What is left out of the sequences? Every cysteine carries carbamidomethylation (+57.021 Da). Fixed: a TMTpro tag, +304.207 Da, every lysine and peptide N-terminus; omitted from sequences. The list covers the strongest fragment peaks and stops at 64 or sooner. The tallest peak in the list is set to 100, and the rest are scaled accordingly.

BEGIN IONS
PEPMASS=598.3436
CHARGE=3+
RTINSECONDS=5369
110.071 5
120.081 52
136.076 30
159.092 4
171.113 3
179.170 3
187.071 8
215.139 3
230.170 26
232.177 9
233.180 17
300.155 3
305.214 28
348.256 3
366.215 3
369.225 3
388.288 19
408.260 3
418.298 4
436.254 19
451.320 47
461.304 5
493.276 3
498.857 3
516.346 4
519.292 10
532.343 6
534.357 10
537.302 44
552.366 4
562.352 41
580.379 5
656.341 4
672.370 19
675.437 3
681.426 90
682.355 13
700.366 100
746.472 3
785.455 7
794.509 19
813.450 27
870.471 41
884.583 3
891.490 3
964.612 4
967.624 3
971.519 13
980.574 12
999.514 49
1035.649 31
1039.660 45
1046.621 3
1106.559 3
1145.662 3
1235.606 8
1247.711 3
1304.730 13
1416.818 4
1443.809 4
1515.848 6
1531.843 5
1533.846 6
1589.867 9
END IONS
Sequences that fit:
* MTYIGEIFT(-h2o)K: 0.90
Molecular formula: C72[13C]14H135N13[15N]4O21S | Calculated mass: 1792.0090 Da | Error: -0.0 ppm | Explained intensity: 66% | Bond coverage: 9 of 9 | Species: Rattus norvegicus | Neutral mass: 1792.009 Da | Order taken from the database: none
Matched peaks: 451.320 is y1+ | 534.357 is y2+ | 681.426 is y3+ | 794.509 is y4+ | 980.574 is y6+ | 436.254 is b1+ | 537.302 is b2+ | 700.366 is b3+ | 813.450 is b4+ | 870.471 is b5+ | 999.514 is b6+ | 516.346 is y2-H2O+ | 519.292 is b2-H2O+ | 682.355 is b3-H2O+ | 408.260 is a1+ | 672.370 is a3+ | 785.455 is a4+ | 971.519 is a6+ | 171.113 is internal-IG | 187.071 is internal-GE | 300.155 is internal-IGE | 120.081 is imm F | 136.076 is imm Y | 305.214 is whole tag

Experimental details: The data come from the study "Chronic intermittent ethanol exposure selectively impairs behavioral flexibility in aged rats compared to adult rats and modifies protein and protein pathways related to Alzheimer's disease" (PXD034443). This sample is of Rattus norvegicus origin. Sample details: material: hippocampus; time: aged (70 weeks old at start); tmt mix: ethanol gavage and water gavage rats; fraction: 5. The sample was digested using trypsin. The instrument in this experiment was Q Exactive HF.